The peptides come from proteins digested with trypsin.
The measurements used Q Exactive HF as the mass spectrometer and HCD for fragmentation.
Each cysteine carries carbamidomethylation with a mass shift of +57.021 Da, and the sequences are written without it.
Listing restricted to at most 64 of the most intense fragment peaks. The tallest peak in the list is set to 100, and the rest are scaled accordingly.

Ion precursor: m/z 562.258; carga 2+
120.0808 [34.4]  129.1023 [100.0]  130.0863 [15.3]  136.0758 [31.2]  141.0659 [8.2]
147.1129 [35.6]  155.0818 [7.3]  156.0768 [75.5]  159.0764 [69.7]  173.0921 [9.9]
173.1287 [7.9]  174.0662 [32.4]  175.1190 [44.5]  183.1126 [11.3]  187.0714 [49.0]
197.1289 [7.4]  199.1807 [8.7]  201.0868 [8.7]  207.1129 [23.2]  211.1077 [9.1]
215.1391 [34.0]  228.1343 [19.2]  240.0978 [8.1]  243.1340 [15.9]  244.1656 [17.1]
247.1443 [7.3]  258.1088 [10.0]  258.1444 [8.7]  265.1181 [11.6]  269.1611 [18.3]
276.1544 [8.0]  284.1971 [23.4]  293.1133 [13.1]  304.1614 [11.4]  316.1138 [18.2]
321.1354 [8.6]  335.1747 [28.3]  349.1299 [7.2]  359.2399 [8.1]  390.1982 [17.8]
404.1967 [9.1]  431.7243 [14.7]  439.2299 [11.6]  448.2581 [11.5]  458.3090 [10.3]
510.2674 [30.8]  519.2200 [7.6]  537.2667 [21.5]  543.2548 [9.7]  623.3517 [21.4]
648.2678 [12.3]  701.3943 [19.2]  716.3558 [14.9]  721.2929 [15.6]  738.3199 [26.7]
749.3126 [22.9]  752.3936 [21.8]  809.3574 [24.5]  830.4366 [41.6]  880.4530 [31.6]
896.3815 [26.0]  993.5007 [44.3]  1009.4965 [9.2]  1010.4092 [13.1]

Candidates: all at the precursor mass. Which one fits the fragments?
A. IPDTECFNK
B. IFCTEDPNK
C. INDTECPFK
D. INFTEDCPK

Answer: D
Series b and y, matched ions: 2 for A, 2 for B, 4 for C and 8 for D.

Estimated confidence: high
Assignments: {"y1": 147.1129, "y2": 244.1656, "y3": 404.1967, "y4": 519.2200, "y5": 648.2678, "y6": 749.3126, "y7": 896.3815, "b2": 228.1343, "y1-H2O": 129.1023, "y1-NH3": 130.0863, "b2-NH3": 211.1077, "F immonium": 120.0808}